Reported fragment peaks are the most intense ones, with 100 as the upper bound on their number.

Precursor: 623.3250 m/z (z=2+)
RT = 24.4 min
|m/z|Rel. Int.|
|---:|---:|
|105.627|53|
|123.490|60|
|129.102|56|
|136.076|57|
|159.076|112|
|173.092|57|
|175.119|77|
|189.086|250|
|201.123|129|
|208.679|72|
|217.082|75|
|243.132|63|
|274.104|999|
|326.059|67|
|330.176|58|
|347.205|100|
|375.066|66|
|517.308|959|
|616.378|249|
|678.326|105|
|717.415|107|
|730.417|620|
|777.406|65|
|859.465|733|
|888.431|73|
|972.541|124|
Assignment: TGDIENVGITAR (0.99)
PTMs: none; Calculated mass: 1244.6361 Da; Bonds covered: 8 of 11; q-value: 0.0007; Measured neutral mass: 1244.635 Da; Stretches of unproven order: T1-G2, G8-I9, T10-A11
Interpreted peaks:
mz,ion
175.119,y_1
347.205,y_3
517.308,y_5
616.378,y_6
730.417,y_7
859.465,y_8
972.541,y_9
159.076,b_2
274.104,b_3
330.176,y_3-NH3
173.092,int. TA
243.132,int. IE

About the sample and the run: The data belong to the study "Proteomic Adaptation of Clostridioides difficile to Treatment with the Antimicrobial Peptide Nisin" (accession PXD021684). Sample from Clostridioides difficile 630. Sample conditions: strain: 630Δerm; genotype: wild type; material: cells; medium: brain heart infusion; treatment: none (control, before nisin); time: 0 min; extract: membrane fraction; method: Q Exactive, top10 DDA. The peptides result from digestion with trypsin. The spectra were recorded with HCD fragmentation.